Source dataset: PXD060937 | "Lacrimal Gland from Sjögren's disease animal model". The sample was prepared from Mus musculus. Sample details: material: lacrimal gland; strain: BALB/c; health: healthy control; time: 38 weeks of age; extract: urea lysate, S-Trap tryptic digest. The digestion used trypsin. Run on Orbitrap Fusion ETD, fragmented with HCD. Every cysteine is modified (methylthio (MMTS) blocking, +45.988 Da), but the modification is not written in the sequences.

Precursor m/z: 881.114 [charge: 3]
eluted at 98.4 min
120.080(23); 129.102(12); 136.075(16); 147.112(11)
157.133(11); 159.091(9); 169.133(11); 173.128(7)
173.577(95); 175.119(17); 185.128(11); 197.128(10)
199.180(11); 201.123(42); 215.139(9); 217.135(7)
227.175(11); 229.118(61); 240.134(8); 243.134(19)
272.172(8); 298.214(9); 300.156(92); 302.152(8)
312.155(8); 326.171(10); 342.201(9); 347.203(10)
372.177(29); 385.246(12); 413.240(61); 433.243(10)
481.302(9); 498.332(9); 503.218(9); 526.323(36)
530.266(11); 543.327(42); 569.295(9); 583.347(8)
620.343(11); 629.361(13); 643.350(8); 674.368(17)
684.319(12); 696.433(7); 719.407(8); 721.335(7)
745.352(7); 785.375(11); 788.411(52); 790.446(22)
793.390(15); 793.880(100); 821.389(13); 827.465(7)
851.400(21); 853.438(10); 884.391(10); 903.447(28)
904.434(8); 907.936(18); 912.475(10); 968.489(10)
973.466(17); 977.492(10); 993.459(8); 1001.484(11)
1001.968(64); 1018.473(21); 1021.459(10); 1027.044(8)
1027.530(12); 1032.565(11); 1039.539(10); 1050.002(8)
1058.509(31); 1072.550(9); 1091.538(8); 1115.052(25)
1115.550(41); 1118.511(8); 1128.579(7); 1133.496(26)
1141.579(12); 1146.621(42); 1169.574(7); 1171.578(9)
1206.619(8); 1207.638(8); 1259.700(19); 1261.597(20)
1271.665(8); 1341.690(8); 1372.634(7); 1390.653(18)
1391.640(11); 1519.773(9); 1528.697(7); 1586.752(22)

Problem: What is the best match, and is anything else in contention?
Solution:
- DLAILLGMLDPVEKDDN[+0.9840]NMPVTAR [98%]

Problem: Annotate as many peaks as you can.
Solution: 175.119: y1, 347.203: y3, 543.327: y5, 674.368: y6, 788.411: y7, 903.447: y8, 1018.473: y9, 1133.496: y10, 1261.597: y11, 1390.653: y12, 745.352: y13^2, 1586.752: y14, 793.880: y14^2, 851.400: y15^2, 907.936: y16^2, 973.466: y17^2, 1001.968: y18^2, 1058.509: y19^2, 1115.052: y20^2, 1171.578: y21^2, 229.118: b2, 300.156: b3, 413.240: b4, 526.323: b5, 696.433: b7, 827.465: b8, 1050.002: b19^2, 1372.634: y12-H2O, 785.375: y14-NH3^2, 993.459: y18-NH3^2, 201.123: a2, 385.246: a4, 498.332: a5, 157.133: int. LA-CO, 169.133: int. PV-CO, 185.128: int. LA, 197.128: int. PV, 199.180: int. IL-CO, 227.175: int. IL, 298.214: int. LAI, 302.152: int. LGM, 312.155: int. DPV, 326.171: int. LDP, 569.295: int. PVEKD, 684.319: int. PVEKDD, 1115.550: y20^2 iso1

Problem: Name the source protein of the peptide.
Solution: Peroxiredoxin-6 (Prdx6, O08709), residues 109 to 132.

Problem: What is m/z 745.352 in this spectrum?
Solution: m/z 745.352 = y13^2; the last 13 residues (VEKDDNNMPVTAR), charge 2+.